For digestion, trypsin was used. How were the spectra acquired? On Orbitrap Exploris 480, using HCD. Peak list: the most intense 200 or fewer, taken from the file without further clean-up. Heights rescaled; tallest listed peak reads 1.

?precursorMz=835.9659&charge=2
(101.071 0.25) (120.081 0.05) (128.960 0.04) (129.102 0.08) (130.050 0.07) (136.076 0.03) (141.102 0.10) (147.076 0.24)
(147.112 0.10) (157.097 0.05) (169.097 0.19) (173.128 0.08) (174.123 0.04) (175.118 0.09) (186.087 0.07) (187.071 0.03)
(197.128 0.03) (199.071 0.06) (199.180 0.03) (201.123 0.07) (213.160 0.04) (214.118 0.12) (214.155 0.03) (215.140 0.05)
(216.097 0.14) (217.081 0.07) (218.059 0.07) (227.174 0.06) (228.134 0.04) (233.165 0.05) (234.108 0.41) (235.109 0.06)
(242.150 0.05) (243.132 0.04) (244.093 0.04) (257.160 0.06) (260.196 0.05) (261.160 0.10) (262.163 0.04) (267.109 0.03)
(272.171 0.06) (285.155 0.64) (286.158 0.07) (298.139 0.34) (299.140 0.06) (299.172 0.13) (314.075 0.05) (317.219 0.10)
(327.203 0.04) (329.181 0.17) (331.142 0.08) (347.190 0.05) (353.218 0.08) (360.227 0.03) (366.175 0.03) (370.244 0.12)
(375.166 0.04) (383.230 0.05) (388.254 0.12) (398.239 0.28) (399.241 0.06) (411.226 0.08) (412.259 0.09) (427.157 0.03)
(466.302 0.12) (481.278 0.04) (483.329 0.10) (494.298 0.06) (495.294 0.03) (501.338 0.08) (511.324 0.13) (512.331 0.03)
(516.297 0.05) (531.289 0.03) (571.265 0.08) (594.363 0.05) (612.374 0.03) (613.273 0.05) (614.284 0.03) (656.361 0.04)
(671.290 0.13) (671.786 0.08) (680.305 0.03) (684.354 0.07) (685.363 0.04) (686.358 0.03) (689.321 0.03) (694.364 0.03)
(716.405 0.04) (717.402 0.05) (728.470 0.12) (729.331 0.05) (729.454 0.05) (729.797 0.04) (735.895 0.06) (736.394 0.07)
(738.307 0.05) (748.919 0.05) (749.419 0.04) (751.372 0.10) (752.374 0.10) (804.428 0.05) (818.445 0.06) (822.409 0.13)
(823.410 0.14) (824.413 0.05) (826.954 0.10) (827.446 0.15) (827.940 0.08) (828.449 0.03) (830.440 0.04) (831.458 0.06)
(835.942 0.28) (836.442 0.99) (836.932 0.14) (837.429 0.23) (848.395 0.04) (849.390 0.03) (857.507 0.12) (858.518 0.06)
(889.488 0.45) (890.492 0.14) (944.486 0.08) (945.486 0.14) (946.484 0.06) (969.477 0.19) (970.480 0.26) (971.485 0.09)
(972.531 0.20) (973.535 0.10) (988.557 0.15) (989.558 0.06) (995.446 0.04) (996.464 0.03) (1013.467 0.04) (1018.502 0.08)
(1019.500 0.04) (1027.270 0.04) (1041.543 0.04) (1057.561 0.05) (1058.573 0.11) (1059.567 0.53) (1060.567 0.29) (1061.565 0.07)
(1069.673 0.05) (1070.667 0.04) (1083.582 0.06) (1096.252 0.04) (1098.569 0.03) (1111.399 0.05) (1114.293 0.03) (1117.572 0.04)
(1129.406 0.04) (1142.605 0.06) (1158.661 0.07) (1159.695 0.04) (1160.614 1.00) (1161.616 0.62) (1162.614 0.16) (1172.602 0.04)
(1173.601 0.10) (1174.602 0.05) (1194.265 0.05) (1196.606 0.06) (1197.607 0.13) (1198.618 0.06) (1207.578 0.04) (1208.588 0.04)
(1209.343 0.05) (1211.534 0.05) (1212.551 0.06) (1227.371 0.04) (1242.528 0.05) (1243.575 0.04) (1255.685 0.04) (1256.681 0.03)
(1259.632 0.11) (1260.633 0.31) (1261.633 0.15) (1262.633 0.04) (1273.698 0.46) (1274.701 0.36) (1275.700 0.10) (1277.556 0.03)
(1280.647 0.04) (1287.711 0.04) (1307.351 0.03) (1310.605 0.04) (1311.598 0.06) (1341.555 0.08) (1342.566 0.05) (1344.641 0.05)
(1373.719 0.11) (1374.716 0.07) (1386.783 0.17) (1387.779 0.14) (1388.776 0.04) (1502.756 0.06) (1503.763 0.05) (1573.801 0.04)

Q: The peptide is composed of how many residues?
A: 17 amino acid residues.

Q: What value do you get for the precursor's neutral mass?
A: That works out to 1669.917 Da: (m/z − 1.00728) × 2.

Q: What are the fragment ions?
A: 101.071 = Q immonium, 129.102 = a2, 147.112 = y1, 157.097 = b2, 228.134 = int. GGL, 242.150 = int. LAG, 244.093 = int. EGG, 257.160 = a3, 260.196 = y2, 285.155 = b3, 286.158 = b3 isotope, 299.172 = int. GQL, 317.219 = y3, 370.244 = y4-H2O, 388.254 = y4, 398.239 = b4, 399.241 = b4 isotope, 483.329 = a5, 494.298 = b5-NH3, 501.338 = y5, 511.324 = b5, 512.331 = b5 isotope, 594.363 = b6-H2O, 612.374 = b6, 728.470 = y8, 748.919 = y15-H2O++, 749.419 = y15-H2O++ isotope, 857.507 = y9, 972.531 = y10, 973.535 = y10 isotope, 1059.567 = y11, 1060.567 = y11 isotope, 1061.565 = y11 2nd isotope, 1142.605 = y12-H2O, 1160.614 = y12, 1161.616 = y12 isotope, 1162.614 = y12 2nd isotope, 1255.685 = y13-H2O, 1256.681 = y13-H2O isotope, 1273.698 = y13, 1274.701 = y13 isotope, 1275.700 = y13 2nd isotope, 1386.783 = y14, 1387.779 = y14 isotope, 1388.776 = y14 2nd isotope

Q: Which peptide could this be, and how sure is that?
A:
#1 VGQLLTSDEGGLLAGLK (99%)

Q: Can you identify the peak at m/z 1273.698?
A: m/z 1273.698 is labelled y13, which refers to the last 13 residues (LTSDEGGLLAGLK), charge 1+.

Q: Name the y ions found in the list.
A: y1, y2, y3, y4, y5, y8, y9, y10, y11, y12, y13 and y14.